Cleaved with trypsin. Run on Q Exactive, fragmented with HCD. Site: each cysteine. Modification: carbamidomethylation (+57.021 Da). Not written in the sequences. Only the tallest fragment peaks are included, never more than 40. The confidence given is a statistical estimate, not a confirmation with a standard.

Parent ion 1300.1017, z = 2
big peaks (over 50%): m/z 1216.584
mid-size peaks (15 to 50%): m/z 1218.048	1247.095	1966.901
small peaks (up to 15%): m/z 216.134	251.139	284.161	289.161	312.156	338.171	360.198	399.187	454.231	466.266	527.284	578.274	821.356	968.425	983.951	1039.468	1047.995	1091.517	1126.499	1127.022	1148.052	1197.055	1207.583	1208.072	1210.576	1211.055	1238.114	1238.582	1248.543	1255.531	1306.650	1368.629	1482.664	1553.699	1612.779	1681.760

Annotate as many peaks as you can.
y2 (289.161), y3 (360.198), y5 (578.274), y8 (821.356), y9 (968.425), y10 (1039.468), y11 (1126.499), y12 (1255.531), y13 (1368.629), y14 (1482.664), y15 (1553.699), y16 (1681.760), y19 (1966.901), y19^2 (983.951), y20^2 (1047.995), y21^2 (1091.517), y22^2 (1148.052), y23-17^2 (1197.055)

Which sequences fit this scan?
(+42.01)-M(+15.99)DLSKPSTQANLESAFGGESMANR (confidence 90%)

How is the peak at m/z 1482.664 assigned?
m/z: 1482.664 | Ion: y14 | Description: the last 14 residues (NLESAFGGESMANR), charge 1+